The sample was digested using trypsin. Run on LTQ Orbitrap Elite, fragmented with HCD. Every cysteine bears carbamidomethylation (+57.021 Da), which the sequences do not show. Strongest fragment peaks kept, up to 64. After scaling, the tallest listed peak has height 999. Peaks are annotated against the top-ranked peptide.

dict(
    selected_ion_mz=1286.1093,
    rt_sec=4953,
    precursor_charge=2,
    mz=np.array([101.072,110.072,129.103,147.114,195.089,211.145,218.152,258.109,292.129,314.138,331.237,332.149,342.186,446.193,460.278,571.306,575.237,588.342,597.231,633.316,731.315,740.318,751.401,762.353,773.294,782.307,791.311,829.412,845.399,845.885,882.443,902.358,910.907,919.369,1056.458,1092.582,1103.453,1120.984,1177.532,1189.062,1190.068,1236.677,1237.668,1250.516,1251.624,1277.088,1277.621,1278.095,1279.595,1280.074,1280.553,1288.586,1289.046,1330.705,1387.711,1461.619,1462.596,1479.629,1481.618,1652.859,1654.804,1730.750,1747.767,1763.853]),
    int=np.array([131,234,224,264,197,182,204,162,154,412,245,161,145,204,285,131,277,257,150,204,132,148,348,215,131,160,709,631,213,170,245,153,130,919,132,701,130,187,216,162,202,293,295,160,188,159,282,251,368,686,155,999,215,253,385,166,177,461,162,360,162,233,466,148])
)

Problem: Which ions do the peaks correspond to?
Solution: 147.114 [y1 +K] | 218.152 [y2 +A] | 331.237 [y3 +I] | 460.278 [y4 +E] | 588.342 [y5 +Q] | 751.401 [y6 +Y] | 882.443 [y7 +M] | 1092.582 [y9 +PL] | 1652.859 [y14] | 1189.062 [y20²⁺] | 195.089 [b2 +HG] | 332.149 [b3 +H] | 446.193 [b4 +N] | 575.237 [b5 +E] | 791.311 [b7 +TD] | 919.369 [b8 +Q] | 1103.453 [b10 +PS] | 1250.516 [b11 +F] | 1479.629 [b13 +TQ] | 740.318 [b13²⁺] | 845.399 [b15²⁺ +PL] | 910.907 [b16²⁺ +M] | 1056.458 [b18²⁺ +YQ] | 1120.984 [b19²⁺ +E] | 1177.532 [b20²⁺ +I] | 129.103 [y1-H2O] | 571.306 [y5-NH3] | 1763.853 [y15-NH3] | 314.138 [b3-H2O] | 773.294 [b7-H2O] | 1461.619 [b13-H2O] | 1462.596 [b13-NH3] | 731.315 [b13-H2O²⁺] | 1277.088 [parent-H2O²⁺] | 211.145 [internal PL] | 258.109 [internal QE] | 292.129 [internal YQ] | 342.186 [internal PLM] | 762.353 [internal PLMYQE] | 101.072 [Q immonium] | 110.072 [H immonium]

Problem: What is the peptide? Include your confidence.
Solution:
* HGHNETDQPSFTQPLMYQEIAK (confidence 0.99)

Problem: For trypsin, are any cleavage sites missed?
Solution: Missed cleavages: none.

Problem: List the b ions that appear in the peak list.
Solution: b2, b3, b4, b5, b7, b8, b10, b11, b13, b15, b16, b18, b19 and b20.